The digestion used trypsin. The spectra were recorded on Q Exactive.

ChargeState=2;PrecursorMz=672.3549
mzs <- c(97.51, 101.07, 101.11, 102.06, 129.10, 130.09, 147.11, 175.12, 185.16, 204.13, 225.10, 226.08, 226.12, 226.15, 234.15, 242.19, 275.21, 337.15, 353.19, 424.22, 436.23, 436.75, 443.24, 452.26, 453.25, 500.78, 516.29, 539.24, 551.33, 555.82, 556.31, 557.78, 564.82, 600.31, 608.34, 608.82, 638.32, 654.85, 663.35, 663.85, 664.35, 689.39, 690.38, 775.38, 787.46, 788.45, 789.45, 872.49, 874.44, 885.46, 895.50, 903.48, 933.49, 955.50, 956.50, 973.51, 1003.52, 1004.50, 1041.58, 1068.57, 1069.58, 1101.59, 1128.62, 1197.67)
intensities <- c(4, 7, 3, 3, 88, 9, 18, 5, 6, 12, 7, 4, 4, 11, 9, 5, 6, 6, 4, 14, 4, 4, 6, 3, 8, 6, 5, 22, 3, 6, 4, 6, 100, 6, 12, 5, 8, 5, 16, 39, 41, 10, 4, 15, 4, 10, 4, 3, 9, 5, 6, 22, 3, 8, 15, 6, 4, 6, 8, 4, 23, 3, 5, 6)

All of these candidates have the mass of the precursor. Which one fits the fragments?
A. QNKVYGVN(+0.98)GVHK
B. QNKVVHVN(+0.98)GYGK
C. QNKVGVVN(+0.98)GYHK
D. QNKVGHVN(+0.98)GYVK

B.

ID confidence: 99%
Interpreted peaks:
129.10  y1-H2O
664.35  prec-NH3++ M+1
663.85  prec-NH3++
539.24  y5
147.11  y1
663.35  prec-H2O++
775.38  y7
424.22  y4
204.13  y2
788.45  b7-NH3
874.44  y8
130.09  y1-NH3
638.32  y6
453.25  b4-NH3
225.10  b2-H2O
101.07  a1
973.51  y9
353.19  b3-H2O
787.46  b7-H2O
226.08  b2-NH3
551.33  b5-H2O
101.11  K immonium
452.26  b4-H2O
1101.59  y10